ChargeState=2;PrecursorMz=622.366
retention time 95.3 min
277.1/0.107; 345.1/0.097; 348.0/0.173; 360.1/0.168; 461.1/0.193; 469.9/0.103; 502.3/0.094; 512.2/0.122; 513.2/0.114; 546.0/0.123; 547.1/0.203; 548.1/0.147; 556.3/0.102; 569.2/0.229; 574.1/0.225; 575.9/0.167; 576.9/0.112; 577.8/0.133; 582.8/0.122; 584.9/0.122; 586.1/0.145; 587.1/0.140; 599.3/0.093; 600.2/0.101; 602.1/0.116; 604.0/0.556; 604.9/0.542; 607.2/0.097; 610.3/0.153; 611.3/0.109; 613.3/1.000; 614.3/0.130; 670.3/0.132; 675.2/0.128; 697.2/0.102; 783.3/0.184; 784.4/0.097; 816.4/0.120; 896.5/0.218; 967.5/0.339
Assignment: LLTQLTLLASGN [90%]
Modified residues: none; Intensity explained: 41%; Protein match: Tetraacyldisaccharide 4'-kinase (lpxK, P27300); Residues: 317-328
Labelled peaks: 277.1 is y3 +SGN; 348.0 is y4 +A; 461.1 is y5 +L; 574.1 is y6 +L; 675.2 is y7 +T; 569.2 is b5; 670.3 is b6 +T; 783.3 is b7 +L; 896.5 is b8 +L; 967.5 is b9 +A; 613.3 is parent-H2O^2; 784.4 is b7 isotope

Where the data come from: Sample organism: Escherichia coli. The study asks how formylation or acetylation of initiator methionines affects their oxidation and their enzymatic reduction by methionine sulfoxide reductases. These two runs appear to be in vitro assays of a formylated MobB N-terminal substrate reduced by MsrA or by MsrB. Sample details: method: C18 nanoLC, Orbitrap Fusion Lumos, positive mode, DDA CID. The digestion used trypsin. MS/MS fragmentation: CID. Fragments were measured at unit resolution, so match them within 0.5 m/z.